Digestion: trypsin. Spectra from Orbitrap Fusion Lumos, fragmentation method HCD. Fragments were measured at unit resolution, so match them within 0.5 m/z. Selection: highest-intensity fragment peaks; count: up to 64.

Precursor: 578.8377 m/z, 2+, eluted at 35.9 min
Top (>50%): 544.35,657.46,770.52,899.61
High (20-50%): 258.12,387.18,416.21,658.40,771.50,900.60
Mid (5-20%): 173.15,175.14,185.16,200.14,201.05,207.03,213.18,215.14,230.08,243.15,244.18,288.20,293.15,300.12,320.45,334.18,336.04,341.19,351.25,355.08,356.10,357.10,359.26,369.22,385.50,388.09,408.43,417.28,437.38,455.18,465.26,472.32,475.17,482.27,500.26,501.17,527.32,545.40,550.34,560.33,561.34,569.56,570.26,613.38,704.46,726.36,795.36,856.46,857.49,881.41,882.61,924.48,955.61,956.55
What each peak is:
899.61  y7
657.46  y5
770.52  y6
544.35  y4
900.60  y7 13C
658.40  y5 13C
387.18  b4
771.50  y6 13C
416.21  y3
258.12  b3
175.14  y1
500.26  b5
545.40  y4 13C
369.22  b4-H2O
472.32  a5
482.27  b5-H2O
527.32  y4-NH3
288.20  y2
613.38  b6
388.09  b4 13C
230.08  a3
359.26  a4
417.28  y3 13C
501.17  b5 13C
Interpretation: SGIEILQQIR, 0.99
Mods: none
Formula: C50H89N15O16
Calculated mass: 1155.6612 Da
Precursor error: -0.3 ppm
Explained intensity: 65%
Cleavages seen: 7 of 9
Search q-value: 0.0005
Stretches of unproven order: S1-I3